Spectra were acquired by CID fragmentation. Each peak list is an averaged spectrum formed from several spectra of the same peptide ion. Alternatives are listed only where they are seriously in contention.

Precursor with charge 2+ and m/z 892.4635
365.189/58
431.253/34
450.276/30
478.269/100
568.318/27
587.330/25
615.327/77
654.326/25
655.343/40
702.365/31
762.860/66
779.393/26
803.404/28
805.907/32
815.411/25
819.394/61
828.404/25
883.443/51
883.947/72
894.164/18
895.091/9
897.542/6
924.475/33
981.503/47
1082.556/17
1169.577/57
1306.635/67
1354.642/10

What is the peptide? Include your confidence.
GVAHIHSTGPTASHGNIK
Posterior probability: 99%

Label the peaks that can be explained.
- b4, 365.189
- y4, 431.253
- a5, 450.276
- b5, 478.269
- y5, 568.318
- a6, 587.330
- b6, 615.327
- y6, 655.343
- b7, 702.365
- b16++, 762.860
- b8, 803.404
- y16-NH3++, 805.907
- b17++, 819.394
- precursor-H2O++, 883.443
- precursor-NH3++, 883.947
- y9, 924.475
- y10, 981.503
- y11, 1082.556
- y12, 1169.577
- y13, 1306.635